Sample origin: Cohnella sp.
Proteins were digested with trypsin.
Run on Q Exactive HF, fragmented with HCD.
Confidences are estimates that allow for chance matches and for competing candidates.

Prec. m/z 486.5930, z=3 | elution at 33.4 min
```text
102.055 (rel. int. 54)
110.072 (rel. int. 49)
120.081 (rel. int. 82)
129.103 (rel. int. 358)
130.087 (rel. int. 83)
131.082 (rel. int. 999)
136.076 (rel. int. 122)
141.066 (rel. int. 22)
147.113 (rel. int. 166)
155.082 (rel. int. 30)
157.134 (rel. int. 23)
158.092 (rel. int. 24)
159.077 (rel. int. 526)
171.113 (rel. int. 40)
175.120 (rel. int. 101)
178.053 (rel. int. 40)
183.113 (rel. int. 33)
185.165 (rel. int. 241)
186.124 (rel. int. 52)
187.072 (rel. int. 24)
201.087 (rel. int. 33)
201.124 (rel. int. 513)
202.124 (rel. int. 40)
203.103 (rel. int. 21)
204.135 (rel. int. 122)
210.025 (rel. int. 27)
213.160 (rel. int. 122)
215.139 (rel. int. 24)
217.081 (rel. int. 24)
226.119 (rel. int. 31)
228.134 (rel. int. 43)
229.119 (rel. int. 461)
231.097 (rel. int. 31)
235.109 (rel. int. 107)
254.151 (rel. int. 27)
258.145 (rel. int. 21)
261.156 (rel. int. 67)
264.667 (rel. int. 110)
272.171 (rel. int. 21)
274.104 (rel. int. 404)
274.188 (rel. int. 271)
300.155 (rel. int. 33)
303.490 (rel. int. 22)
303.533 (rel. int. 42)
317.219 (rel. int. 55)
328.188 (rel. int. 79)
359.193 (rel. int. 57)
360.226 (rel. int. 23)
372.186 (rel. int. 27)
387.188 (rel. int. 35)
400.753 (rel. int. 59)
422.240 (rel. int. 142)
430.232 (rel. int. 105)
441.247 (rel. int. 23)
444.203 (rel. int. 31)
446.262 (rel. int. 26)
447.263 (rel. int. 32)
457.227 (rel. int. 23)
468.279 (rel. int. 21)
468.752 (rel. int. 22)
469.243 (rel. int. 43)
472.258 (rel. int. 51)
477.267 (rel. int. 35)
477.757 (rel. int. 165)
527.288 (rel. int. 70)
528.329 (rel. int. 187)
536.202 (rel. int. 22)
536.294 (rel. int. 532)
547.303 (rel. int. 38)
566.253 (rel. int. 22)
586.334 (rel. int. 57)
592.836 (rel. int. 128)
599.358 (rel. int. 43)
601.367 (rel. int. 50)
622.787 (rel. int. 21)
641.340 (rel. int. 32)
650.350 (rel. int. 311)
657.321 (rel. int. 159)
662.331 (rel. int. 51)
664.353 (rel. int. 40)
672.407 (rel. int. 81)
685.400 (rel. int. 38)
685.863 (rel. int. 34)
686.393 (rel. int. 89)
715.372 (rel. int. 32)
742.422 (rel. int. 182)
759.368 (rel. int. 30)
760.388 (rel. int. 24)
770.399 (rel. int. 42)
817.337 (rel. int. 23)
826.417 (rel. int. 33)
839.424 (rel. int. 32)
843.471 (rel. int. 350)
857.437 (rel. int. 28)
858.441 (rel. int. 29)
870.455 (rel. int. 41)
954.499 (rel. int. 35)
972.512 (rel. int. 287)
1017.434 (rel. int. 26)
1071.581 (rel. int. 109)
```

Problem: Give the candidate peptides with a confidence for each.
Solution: SAEVVETGVRPGEK [almost certain]

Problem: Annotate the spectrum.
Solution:
102.055  imm E
129.103  y1-H2O
130.087  y1-NH3
131.082  a2
141.066  b2-H2O
147.113  y1
155.082  internal-PG
159.077  b2
187.072  internal-GE
201.087  internal-AE
201.124  internal-EV-CO
203.103  internal-ET-CO
229.119  internal-EV
231.097  internal-ET
258.145  y2-H2O
300.155  internal-AEV
328.188  internal-EVV
359.193  a4
387.188  b4
422.240  y8++
430.232  y4
457.227  internal-EVVE
477.757  y9-H2O++
527.288  y10-H2O++
536.294  y10++
586.334  y5
641.340  y12-H2O++
650.350  y12++
685.400  y6
685.863  y13++
742.422  y7
843.471  y8
954.499  y9-H2O
972.512  y9
1071.581  y10